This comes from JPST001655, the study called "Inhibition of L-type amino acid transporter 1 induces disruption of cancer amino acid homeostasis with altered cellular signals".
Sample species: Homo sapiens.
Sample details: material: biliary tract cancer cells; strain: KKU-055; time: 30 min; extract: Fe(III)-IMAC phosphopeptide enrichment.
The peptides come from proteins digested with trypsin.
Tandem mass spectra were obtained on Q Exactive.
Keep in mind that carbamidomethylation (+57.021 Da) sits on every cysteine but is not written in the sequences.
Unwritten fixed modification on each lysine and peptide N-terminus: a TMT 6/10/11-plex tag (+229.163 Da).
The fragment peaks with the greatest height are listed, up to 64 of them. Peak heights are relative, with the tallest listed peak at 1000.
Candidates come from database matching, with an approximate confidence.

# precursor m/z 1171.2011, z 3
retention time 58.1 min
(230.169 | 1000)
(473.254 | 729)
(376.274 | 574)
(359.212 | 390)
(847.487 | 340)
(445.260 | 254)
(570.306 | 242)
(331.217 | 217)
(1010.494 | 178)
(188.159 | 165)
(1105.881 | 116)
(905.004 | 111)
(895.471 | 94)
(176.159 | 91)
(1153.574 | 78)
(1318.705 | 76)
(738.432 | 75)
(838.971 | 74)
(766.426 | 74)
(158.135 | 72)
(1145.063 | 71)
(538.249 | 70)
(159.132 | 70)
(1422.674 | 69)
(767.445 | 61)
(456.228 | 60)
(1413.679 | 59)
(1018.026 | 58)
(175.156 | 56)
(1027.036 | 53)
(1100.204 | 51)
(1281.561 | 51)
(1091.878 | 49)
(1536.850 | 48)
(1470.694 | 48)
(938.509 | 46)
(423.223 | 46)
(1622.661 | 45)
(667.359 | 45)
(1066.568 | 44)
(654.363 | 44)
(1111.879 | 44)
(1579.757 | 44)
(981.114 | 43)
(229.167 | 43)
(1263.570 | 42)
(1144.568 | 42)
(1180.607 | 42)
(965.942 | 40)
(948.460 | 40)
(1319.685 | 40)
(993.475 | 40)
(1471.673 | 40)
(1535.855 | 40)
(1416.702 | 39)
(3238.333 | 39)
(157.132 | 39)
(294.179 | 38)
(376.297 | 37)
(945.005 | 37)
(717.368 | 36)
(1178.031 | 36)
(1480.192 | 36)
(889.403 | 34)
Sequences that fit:
1. ENPPVEDS(ph)S(ph)DEDDKRNQGNLYDK: high
Modifications: phosphorylation on S8 and phosphorylation on S9; Formula: C132[13C]12H228N35[15N]3O59P2; Monoisotopic mass: 3510.5798 Da; Share of listed intensity explained: 73%; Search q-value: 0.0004; Measured neutral mass: 3510.581 Da
Peak annotations:
mz,ion
230.169,whole tag
294.179,internal-PPV
331.217,a1
359.212,b1
376.274,y1
423.223,internal-PPVE
445.260,a2
456.228,b2-NH3
473.254,b2
538.249,internal-PPVED
570.306,b3
654.363,y3
667.359,b4
738.432,a5
766.426,b5
767.445,y4
838.971,y10-NH3(2+)
847.487,y10(2+)
895.471,b6
905.004,y11(2+)
938.509,y6
993.475,b7-NH3
1010.494,b7
1018.026,y13-H2O(2+)
1027.036,y13(2+)
1066.568,y7
1180.607,y8
1318.705,y9-H2O
1319.685,y9-NH3